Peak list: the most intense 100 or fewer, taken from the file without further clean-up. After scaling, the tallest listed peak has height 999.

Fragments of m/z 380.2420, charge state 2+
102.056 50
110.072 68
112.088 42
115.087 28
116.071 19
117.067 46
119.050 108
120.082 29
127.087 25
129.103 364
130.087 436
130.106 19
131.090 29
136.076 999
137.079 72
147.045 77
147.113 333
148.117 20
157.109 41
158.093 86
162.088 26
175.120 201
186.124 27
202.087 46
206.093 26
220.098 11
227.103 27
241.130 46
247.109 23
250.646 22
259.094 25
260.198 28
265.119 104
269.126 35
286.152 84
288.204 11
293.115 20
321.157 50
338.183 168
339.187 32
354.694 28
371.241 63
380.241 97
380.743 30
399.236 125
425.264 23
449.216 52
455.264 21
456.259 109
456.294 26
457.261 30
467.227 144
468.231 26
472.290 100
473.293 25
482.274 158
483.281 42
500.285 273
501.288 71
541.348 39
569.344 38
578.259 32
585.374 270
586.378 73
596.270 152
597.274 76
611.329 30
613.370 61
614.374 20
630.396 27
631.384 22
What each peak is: 147.113 is y1 +K, 260.198 is y2 +L, 186.124 is b2 +GK, 399.236 is b4 +NV, 500.285 is b5 +T, 250.646 is b5++, 613.370 is b6 +L, 129.103 is y1-H2O, 130.087 is y1-NH3, 482.274 is b5-H2O, 371.241 is a4, 472.290 is a5, 585.374 is a6, 380.241 is precursor++, 130.106 is y1-H2O iso1, 131.090 is y1-NH3 iso1, 148.117 is y1 iso1, 380.743 is precursor++ iso1, 473.293 is a5 iso1, 483.281 is b5-H2O iso1, 501.288 is b5 iso1, 586.378 is a6 iso1, 614.374 is b6 iso1
Rank 1: GKNVTLK (confidence 0.45); alternatively KGDKALK (confidence 0.05)

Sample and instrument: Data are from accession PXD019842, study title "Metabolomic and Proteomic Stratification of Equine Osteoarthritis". Organism(s): Equus caballus. Proteins were digested with trypsin. Measurements were performed with Q Exactive as the instrument.